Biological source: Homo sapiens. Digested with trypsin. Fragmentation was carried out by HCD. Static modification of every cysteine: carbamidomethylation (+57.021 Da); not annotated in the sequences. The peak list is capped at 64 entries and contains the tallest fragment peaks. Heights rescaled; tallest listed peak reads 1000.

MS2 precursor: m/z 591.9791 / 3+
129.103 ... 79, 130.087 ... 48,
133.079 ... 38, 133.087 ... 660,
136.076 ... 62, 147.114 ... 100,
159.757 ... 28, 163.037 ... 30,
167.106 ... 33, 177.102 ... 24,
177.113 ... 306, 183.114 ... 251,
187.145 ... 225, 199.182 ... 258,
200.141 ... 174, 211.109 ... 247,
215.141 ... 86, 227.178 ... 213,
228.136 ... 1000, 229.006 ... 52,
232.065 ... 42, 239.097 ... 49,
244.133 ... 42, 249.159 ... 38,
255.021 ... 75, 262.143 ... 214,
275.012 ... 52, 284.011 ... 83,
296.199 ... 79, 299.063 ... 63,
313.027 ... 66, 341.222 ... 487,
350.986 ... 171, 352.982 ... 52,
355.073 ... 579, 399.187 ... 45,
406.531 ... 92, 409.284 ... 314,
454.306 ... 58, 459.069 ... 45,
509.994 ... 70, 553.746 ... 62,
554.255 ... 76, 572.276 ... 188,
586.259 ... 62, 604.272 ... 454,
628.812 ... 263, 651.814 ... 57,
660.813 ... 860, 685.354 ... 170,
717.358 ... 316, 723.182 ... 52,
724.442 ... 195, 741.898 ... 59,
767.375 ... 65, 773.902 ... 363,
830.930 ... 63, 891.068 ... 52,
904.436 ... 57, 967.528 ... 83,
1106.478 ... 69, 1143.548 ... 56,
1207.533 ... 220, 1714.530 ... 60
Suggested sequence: LNLIITSDHGM(ox)TTVDK, very strong, 99%
PTMs: oxidation on M11 | Formula: C75H128N20O27S | Explained intensity: 62% | Backbone bonds with an ion: 10 of 15 | Source protein: Ectonucleotide pyrophosphatase/phosphodiesterase family member 7 (ENPP7, Q6UWV6) | Species: Homo sapiens | Precursor neutral mass: 1772.915 Da | Residues the ladder does not order: S7-D8, G10-V14
Annotation: 129.103: y1-H2O, 130.087: y1-NH3, 147.114: y1, 187.145: int(IT-CO), 199.182: int(LI-CO), 200.141: a2, 211.109: b2-NH3, 215.141: int(IT), 227.178: int(LI), 228.136: b2, 244.133: y2-H2O, 262.143: y2, 341.222: b3, 454.306: b4, 553.746: y10++, 572.276: y11-CH4SO++, 604.272: y11++, 628.812: y12-CH4SO++, 651.814: y12-H2O++, 660.813: y12++, 685.354: y13-CH4SO++, 717.358: y13++, 741.898: y14-CH4SO++, 767.375: y7, 773.902: y14++, 830.930: y15++, 904.436: y8, 1106.478: y10, 1207.533: y11